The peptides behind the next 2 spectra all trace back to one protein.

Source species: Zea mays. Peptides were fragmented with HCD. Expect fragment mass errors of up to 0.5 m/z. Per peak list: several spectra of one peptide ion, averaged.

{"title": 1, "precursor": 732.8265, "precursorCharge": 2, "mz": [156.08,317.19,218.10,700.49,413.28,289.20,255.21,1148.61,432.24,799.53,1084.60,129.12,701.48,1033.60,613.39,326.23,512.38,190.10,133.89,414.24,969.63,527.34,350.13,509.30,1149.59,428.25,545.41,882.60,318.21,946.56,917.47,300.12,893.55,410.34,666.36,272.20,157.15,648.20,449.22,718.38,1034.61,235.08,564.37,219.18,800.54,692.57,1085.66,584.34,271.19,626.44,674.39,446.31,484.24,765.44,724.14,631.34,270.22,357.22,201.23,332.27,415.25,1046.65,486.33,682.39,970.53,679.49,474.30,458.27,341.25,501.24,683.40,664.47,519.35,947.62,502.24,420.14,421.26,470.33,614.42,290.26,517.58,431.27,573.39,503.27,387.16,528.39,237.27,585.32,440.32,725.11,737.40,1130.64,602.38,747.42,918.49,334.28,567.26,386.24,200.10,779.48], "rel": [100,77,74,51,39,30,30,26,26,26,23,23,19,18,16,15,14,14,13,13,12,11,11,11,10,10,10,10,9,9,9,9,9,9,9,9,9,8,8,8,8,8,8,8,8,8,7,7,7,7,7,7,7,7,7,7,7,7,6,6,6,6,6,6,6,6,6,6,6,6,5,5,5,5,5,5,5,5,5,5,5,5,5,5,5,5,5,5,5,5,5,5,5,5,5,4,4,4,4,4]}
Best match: C(cam)GVDSM(ox)VSTVSAVH
ID confidence: very strong, 99%
What each peak is:
* 156.08 = y1
* 190.10 = a2
* 200.10 = b2-H2O
* 218.10 = b2
* 237.27 = y2-H2O
* 255.21 = y2
* 289.20 = a3
* 317.19 = b3
* 326.23 = y3
* 413.28 = y4
* 432.24 = b4
* 501.24 = b5-H2O
* 512.38 = y5
* 519.35 = b5
* 613.39 = y6
* 614.42 = y6 13C
* 648.20 = b6-H2O
* 666.36 = b6
* 682.39 = y7-H2O
* 700.49 = y7
* 701.48 = y7 13C
* 737.40 = a7
* 747.42 = b7-H2O
* 765.44 = b7
* 799.53 = y8
* 800.54 = y8 13C
* 946.56 = y9
* 947.62 = y9 13C
* 1033.60 = y10
* 1034.61 = y10 13C
* 1130.64 = y11-H2O
* 1148.61 = y11
* 1149.59 = y11 13C

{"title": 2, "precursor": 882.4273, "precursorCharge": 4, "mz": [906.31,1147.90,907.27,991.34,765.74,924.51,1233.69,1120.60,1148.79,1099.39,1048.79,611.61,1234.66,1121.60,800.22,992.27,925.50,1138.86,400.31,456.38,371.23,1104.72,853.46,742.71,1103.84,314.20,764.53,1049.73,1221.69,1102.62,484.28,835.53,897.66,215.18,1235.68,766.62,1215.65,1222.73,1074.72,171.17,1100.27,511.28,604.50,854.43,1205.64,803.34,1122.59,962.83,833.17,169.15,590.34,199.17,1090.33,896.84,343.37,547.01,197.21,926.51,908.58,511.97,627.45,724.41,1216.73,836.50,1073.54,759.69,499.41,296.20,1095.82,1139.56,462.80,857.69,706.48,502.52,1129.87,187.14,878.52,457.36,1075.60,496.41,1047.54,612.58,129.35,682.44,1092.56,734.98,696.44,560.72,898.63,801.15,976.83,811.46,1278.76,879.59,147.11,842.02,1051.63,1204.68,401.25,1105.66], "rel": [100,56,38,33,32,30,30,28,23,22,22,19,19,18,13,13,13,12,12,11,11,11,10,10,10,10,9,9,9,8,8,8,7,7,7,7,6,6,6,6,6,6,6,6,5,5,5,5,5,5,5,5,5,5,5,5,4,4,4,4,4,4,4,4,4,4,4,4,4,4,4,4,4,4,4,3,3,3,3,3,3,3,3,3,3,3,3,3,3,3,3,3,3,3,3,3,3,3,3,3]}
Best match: ELGESAHEAPVLPTDGLPDDFDWRDHGAVGPVK
ID confidence: very strong, 98%
What each peak is:
* 147.11 = y1
* 314.20 = y7++
* 343.37 = y3
* 400.31 = y4
* 499.41 = y5
* 611.61 = y11++
* 627.45 = y7
* 724.41 = b7
* 742.71 = y13++
* 764.53 = y8
* 765.74 = y21+++
* 800.22 = y14++
* 853.46 = b8
* 854.43 = b8 13C
* 906.31 = y16++
* 924.51 = b9
* 925.50 = b9 13C
* 991.34 = y18++
* 1048.79 = y19++
* 1099.39 = y20++
* 1102.62 = b11-H2O
* 1120.60 = b11
* 1121.60 = b11 13C
* 1147.90 = y21++
* 1215.65 = b12-H2O
* 1216.73 = b12-H2O 13C
* 1221.69 = y11
* 1222.73 = y11 13C
* 1233.69 = b12
* 1234.66 = b12 13C

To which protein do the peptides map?
Cysteine proteinase 1 (CCP1, Q10716).

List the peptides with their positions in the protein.
ELGESAHEAPVLPTDGLPDDFDWRDHGAVGPVK (121-153), CGVDSMVSTVSAVH (354-367).

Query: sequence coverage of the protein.
Coverage = 47/371 residues = 13%.